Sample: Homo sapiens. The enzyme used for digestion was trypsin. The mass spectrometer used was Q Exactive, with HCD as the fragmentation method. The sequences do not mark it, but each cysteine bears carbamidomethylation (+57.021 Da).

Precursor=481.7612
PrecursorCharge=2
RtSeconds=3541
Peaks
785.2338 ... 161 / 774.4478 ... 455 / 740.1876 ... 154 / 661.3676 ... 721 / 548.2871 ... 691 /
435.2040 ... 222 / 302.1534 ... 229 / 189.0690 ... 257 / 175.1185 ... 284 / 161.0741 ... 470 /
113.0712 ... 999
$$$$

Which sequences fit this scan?
GMLLLMER (high, 99%)

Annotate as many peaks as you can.
175.1185: y1
435.2040: y3
548.2871: y4
661.3676: y5
774.4478: y6
189.0690: b2
302.1534: b3
161.0741: a2

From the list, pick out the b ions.
b2 and b3.

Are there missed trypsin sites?
No site was missed.